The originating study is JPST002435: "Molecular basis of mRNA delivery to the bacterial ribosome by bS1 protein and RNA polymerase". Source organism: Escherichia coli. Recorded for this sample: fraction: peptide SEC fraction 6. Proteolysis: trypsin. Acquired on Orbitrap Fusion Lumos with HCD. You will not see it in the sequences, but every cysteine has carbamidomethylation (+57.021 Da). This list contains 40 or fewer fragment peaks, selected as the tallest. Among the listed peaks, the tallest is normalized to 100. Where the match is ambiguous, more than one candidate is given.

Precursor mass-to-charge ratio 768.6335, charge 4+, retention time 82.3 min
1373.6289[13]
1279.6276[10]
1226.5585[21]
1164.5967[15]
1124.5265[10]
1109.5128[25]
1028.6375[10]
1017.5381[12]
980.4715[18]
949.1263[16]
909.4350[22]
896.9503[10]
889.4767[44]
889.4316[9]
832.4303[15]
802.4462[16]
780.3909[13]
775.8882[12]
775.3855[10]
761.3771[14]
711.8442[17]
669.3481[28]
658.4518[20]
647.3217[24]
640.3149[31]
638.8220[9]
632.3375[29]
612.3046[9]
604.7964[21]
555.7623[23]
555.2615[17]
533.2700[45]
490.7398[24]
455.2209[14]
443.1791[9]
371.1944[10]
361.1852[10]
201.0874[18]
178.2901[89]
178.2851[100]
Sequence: HEIISEAEAEVAEIQEQFQSGLVTAGER via the M+1 peak
Certainty: fairly confident, 90%
Modified residues: none; Backbone bonds with an ion: 14 of 27
Peak identities: 201.0874 (internal-EA); 361.1852 (y3); 371.1944 (internal-EIQ); 455.2209 (b8^2); 490.7398 (b9^2); 533.2700 (y5); 555.2615 (b10^2); 555.7623 (b10^2+i); 604.7964 (b11^2); 632.3375 (y6); 640.3149 (b12^2); 761.3771 (b14^2); 775.3855 (y14^2); 775.8882 (y14^2+i); 780.3909 (b7); 802.4462 (y8); 889.4767 (y9); 909.4350 (b8); 980.4715 (b9); 1017.5381 (y10); 1109.5128 (b10); 1164.5967 (y11); 1279.6276 (b12)